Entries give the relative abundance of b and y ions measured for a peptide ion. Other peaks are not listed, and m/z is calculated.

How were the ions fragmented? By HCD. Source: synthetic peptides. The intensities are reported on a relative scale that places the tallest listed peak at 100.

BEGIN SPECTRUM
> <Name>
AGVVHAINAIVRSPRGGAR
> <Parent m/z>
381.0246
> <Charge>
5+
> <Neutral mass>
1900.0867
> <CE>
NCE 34
#m/z	I(rel)	Ion
129.0659	5	b2
175.1190	24	y1
228.1343	4	b3
307.1801	4	y6++
350.6961	5	y7++
360.1990	7	y4
380.5634	3	y11+++
381.7165	3	b8++
418.5777	10	y12+++
456.2724	31	y13+++
464.2616	3	b5
478.2809	3	y9++
479.9514	100	y14+++
525.6377	44	y15+++
534.8229	2	y10++
558.6605	8	y16+++
570.3414	4	y11++
627.3629	9	y12++
683.9049	7	y13++
719.4235	10	y14++
END SPECTRUM

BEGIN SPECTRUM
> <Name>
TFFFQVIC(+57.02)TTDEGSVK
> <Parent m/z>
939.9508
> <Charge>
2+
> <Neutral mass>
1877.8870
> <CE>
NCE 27
#m/z	I(rel)	Ion
147.1128	4	y1
246.1812	2	y2
249.1234	37	b2
333.2133	1	y3
390.2347	9	y4
396.1918	33	b3
519.2773	10	y5
543.2602	7	b4
634.3043	6	y6
668.8243	3	y12++
671.3188	12	b5
735.3519	12	y7
770.3872	17	b6
815.8927	3	y14++
836.3996	19	y8
883.4713	4	b7
996.4302	65	y9
1109.5143	100	y10
1208.5828	55	y11
1336.6414	30	y12
1483.7097	22	y13
1630.7781	9	y14
END SPECTRUM

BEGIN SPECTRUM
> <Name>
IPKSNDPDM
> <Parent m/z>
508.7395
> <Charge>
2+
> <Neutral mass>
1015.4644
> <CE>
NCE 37
#m/z	I(rel)	Ion
150.0583	100	y1
211.1441	20	b2
265.0853	31	y2
328.1741	5	b6++
339.2391	15	b3
362.1380	93	y3
376.7005	5	b7++
426.2711	9	b4
434.2140	2	b8++
452.1975	9	y8++
477.1650	13	y4
540.3140	12	b5
655.3409	67	b6
678.2399	5	y6
752.3937	4	b7
806.3349	28	y7
867.4207	28	b8
903.3876	93	y8
END SPECTRUM

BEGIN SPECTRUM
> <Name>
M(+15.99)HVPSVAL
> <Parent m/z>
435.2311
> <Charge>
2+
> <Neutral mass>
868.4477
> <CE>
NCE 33
#m/z	I(rel)	Ion
132.1019	100	y1
203.1390	28	y2
285.1016	53	b2
384.1700	96	b3
568.2548	19	b5
667.3232	14	b6
738.3604	9	b7
END SPECTRUM